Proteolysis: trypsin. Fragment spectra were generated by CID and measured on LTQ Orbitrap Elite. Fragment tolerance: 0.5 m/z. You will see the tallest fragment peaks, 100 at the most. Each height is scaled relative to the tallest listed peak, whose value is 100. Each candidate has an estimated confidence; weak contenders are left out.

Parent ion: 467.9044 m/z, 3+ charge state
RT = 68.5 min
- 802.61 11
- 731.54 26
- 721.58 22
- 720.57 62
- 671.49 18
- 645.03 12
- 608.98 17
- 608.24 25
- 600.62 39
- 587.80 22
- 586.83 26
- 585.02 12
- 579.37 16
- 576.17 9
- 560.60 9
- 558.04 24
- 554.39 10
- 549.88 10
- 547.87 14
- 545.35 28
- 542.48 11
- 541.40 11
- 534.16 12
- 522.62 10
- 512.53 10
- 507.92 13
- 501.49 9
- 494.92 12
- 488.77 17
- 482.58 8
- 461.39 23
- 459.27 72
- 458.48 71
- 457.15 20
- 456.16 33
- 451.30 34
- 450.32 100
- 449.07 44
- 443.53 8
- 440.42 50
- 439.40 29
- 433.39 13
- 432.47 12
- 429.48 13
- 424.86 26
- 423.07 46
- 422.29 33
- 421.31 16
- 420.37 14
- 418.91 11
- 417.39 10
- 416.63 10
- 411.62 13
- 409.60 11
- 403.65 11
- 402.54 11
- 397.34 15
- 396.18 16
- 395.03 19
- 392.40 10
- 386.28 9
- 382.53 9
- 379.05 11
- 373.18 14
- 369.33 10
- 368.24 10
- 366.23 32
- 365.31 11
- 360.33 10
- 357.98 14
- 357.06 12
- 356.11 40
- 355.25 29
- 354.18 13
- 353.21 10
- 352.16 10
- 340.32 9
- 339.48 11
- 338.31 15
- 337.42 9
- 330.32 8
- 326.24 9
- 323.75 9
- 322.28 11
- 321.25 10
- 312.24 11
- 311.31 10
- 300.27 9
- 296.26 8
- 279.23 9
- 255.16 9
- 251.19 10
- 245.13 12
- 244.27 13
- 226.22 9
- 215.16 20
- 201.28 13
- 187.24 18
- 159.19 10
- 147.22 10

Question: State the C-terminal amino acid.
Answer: K, lysine.

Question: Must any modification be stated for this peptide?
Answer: None.

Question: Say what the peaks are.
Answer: 147.22: y1+ +K | 545.35: y5+ | 731.54: y6+ +W | 366.23: y6++ | 423.07: y7++ +I | 373.18: b4+ | 159.19: W immonium

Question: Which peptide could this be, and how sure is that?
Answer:
1. GEGEGQIWGLVEK (95%)

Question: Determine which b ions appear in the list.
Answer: b4.

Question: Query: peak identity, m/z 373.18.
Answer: The peak at m/z 373.18 is assigned to b4+, which represents the first 4 residues (GEGE), charge 1+.

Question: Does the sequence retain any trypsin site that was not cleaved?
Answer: No.

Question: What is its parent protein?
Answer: Nestin (NES, P48681), residues 495 to 507.